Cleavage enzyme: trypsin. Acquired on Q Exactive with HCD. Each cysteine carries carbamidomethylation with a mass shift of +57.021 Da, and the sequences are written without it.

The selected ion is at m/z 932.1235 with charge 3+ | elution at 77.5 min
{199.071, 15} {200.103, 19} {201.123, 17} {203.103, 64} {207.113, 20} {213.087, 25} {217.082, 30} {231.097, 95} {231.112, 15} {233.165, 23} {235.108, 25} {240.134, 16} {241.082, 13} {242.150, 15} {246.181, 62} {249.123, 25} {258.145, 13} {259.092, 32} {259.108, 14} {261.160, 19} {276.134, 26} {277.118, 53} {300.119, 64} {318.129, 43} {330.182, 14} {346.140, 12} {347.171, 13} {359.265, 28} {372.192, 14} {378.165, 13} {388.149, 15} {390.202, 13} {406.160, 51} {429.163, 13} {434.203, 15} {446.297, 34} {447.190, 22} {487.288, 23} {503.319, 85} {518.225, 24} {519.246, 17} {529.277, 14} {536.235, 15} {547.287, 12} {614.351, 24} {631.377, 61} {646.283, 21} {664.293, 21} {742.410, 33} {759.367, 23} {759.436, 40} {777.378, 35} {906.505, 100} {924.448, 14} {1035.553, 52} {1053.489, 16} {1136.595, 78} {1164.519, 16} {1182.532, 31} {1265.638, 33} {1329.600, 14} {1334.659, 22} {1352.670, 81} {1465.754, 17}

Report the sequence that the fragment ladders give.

At charge 3+, a precursor m/z of 932.1235 gives a neutral mass of 2793.349 Da.

Start at 19.018 (water plus a proton) and follow the y series from the C-terminus:
y2 246.181: +227.163 = tentatively K + V, order unknown
y3 359.265: +113.084 = L/I
y4 446.297: +87.032 = S
y5 503.319: +57.022 = G
y6 631.377: +128.058 = Q
y7 759.436: +128.059 = Q
y8 906.505: +147.069 = F
y9 1035.553: +129.048 = E
y10 1136.595: +101.042 = T
y11 1265.638: +129.043 = E
y12 1352.670: +87.032 = S
y13 1465.754: +113.084 = L/I
Whole peptide (MH+) minus the last y ion: 1328.60 = a gap (residues unknown)

The b-ion series, read from the N-terminus, with a start of 1.007 (one proton):
b2 231.097: +230.090 = tentatively E + T, or M + V, order unknown
b3 318.129: +87.032 = S
b5 536.235: +218.106 = tentatively A + F, order unknown
b6 664.293: +128.058 = Q
b7 777.378: +113.085 = L/I
b8 924.448: +147.070 = F
b9 1053.489: +129.041 = E
b10 1182.532: +129.043 = E
b11 1329.600: +147.068 = F

Result: [gap 230.090]S[gap 218.106]QLFEEFLSETEFQQGSL[gap 227.163], incomplete where a mass is shown. L is written for L/I.

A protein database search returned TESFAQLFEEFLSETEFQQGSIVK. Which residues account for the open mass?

TE weighs 230.090, for the gap of 230.090.
FA weighs 218.106, for the gap of 218.106.
VK weighs 227.163, for the gap of 227.163.
Peptide mass: 2793.339 Da (calculated).

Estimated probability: 99%
Matched peaks: int ES-H2O = 199.07, int AQ = 200.10, int LS = 201.12, a2 = 203.10, int SF-CO = 207.11, b2-H2O = 213.09, int ES = 217.08, b2 = 231.10, int LF-CO = 233.17, int SF = 235.11, int GSI-H2O = 240.13, int EE-H2O = 241.08, int QL = 242.15, y2 = 246.18, int FE-CO = 249.12, int GSI = 258.15, int EE = 259.09, int FE-H2O = 259.11, int LF = 261.16, int FQ = 276.13, int FE = 277.12, b3-H2O = 300.12, b3 = 318.13, int FAQ = 347.17, y3 = 359.27, int LFE-H2O = 372.19, int TEF = 378.17, int FEE-H2O = 388.15, int LFE = 390.20, int FEE = 406.16, int SFAQ = 434.20, y4 = 446.30, b4-H2O = 447.19, y5 = 503.32, b5-H2O = 518.23, int LFEE = 519.25, b5 = 536.24, y6-NH3 = 614.35, y6 = 631.38, b6-H2O = 646.28, b6 = 664.29, y7-NH3 = 742.41, b7-H2O = 759.37, y7 = 759.44, b7 = 777.38, y8 = 906.51, b8 = 924.45, y9 = 1035.55, b9 = 1053.49, y10 = 1136.60, b10-H2O = 1164.52, b10 = 1182.53, y11 = 1265.64, b11 = 1329.60, y12-H2O = 1334.66, y12 = 1352.67, y13 = 1465.75